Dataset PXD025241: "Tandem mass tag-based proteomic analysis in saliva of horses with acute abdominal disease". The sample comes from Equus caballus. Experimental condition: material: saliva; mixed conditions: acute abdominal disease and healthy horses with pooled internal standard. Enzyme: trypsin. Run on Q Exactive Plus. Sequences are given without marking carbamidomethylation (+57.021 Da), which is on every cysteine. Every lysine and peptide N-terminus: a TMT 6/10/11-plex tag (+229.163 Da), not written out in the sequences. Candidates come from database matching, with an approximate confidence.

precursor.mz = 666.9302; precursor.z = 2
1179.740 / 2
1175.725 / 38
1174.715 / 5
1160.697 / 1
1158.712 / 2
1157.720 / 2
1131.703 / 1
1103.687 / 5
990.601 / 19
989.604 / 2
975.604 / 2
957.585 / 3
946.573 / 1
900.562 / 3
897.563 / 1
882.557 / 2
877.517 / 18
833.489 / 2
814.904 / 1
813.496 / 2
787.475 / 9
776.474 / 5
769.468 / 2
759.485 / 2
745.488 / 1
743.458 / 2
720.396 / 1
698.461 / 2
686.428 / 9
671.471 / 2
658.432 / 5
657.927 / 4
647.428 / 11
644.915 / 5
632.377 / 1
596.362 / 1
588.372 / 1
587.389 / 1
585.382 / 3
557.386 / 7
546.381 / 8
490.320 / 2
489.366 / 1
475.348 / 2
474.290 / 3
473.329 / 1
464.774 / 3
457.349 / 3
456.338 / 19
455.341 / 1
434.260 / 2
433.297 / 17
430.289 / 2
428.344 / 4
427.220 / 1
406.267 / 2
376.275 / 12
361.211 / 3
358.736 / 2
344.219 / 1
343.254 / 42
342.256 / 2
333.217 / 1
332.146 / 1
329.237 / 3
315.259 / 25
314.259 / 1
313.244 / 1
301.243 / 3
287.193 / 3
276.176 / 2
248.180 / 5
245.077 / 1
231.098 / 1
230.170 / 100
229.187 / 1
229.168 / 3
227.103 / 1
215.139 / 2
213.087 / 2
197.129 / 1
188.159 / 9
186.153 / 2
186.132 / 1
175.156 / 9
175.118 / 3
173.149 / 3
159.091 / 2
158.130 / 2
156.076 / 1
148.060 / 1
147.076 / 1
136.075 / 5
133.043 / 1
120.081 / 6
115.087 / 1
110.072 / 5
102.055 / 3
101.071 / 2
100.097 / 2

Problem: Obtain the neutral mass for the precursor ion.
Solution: 1331.846 Da = 2 × (m/z − 1.00728).

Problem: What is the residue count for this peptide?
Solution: Residues: 8.

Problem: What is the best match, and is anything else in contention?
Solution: IITETLGK
Match confidence: 0.99

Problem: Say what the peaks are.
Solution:
- imm(E), 102.055
- internal-IT-H2O, 197.129
- internal-TE-H2O, 213.087
- internal-IT, 215.139
- cleaved tag, 230.170
- internal-TE, 231.098
- a1, 315.259
- internal-TET, 332.146
- b1, 343.254
- y1, 376.275
- a2, 428.344
- y2, 433.297
- b2, 456.338
- y3, 546.381
- b3, 557.386
- y4, 647.428
- precursor-H2O^2+, 657.927
- a4, 658.432
- b4, 686.428
- a5, 759.485
- b5-H2O, 769.468
- y5, 776.474
- b5, 787.475
- y6, 877.517
- b6-H2O, 882.557
- b6, 900.562
- b7, 957.585
- y7, 990.601

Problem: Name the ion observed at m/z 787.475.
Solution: m/z 787.475 is b5: the first 5 residues (IITET), charge 1+.

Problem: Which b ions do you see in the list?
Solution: b1, b2, b3, b4, b5, b6 and b7.

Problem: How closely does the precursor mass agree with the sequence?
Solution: By calculation the m/z is 666.9288, which means an error of +2.1 ppm.

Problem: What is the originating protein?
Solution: Secretoglobin family 1A member 1 (LOC102150542, A0A3Q2HLK8), residues 76 to 83.